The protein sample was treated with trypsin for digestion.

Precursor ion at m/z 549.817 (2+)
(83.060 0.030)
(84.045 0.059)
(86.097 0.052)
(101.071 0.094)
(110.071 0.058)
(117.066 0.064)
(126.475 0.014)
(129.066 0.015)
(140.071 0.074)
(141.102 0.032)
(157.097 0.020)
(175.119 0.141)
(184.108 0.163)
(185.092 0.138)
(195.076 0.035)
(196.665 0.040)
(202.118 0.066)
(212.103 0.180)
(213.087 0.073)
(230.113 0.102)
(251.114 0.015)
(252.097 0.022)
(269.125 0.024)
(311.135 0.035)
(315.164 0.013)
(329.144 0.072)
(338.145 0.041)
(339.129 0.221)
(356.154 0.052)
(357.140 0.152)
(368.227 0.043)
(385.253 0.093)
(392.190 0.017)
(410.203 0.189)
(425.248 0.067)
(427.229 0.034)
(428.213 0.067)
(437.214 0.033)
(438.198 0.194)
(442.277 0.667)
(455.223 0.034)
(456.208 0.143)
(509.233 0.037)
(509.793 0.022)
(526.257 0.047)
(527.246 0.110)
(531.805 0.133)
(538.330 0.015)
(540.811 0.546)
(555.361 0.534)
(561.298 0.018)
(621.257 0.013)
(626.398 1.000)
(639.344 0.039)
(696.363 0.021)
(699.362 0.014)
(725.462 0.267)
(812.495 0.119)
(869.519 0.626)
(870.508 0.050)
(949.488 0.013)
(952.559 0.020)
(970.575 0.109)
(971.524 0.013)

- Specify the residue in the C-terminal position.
  Arginine, R.

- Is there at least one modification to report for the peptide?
  Modifications to report: none.

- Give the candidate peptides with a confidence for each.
  QTGSVALGPLR (99%)

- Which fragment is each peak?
  175.12 is y1, 385.25 is y3, 442.28 is y4, 555.36 is y5, 626.40 is y6, 725.46 is y7, 812.50 is y8, 869.52 is y9, 970.58 is y10, 230.11 is b2, 368.23 is y3-NH3, 425.25 is y4-NH3, 538.33 is y5-NH3, 952.56 is y10-H2O, 212.10 is b2-H2O, 213.09 is b2-NH3, 269.13 is b3-H2O, 356.15 is b4-H2O, 357.14 is b4-NH3, 455.22 is b5-H2O, 456.21 is b5-NH3, 526.26 is b6-H2O, 527.25 is b6-NH3, 639.34 is b7-H2O, 696.36 is b8-H2O, 101.07 is a1, 202.12 is a2, 540.81 is p-H2O++, 315.16 is GSVA internal, 84.05 is immonium Q-NH3, 86.10 is immonium L/I

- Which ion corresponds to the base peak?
  That's y6 at m/z 626.398, in other words the last 6 residues (ALGPLR), charge 1+.

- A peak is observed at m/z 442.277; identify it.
  m/z 442.277 = y4; the last 4 residues (GPLR), charge 1+.

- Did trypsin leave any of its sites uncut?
  Zero missed sites.

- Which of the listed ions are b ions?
  b2.